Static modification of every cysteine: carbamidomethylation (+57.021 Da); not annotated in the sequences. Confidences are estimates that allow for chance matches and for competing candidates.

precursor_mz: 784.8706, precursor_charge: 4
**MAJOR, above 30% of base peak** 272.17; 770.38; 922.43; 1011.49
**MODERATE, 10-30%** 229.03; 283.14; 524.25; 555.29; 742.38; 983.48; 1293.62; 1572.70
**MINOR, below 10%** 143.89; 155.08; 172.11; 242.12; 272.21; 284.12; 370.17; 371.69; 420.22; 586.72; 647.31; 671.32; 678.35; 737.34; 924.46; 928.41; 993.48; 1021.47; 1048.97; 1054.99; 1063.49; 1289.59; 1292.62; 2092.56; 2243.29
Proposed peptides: {"STDRGPGVPGSPGQPETSHPSQGPAEAPADPR": "90%"}
Elemental formula: C130H202N42O49
Mass error: -2.3 ppm
Intensity explained: 78%
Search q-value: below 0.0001
From protein: Kinase non-catalytic C-lobe domain-containing protein 1 (KNDC1, Q76NI1)
Order not fixed by the main ion series: S1-T2, D3-G7, P9-G10, P12-Q14, P15-H19, P20-A27, P28-D30, P31-R32
Labelled peaks: int(GP) 155.08; y2 272.17; int(PGQ) 283.14; int(PAD) 284.12; y3-NH3 370.17; int(PGSPGQ) 524.25; y5 555.29; b14^2 647.31; b7 671.32; y7-H2O 737.34; a8 742.38; b8 770.38; y18^2 922.43; b10 924.46; y30^3 983.48; b11-H2O 993.48; b11 1011.49; y21-NH3^2 1054.99; y21^2 1063.49; y13 1292.62; b14 1293.62

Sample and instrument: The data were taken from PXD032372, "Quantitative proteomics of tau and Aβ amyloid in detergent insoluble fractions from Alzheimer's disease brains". The sample material stems from Homo sapiens. Conditions of this sample: material: frontal cortex; clinical group: Alzheimer's disease. Digestion of the proteins employed trypsin. Mass spectrometer Orbitrap Eclipse, fragmentation HCD.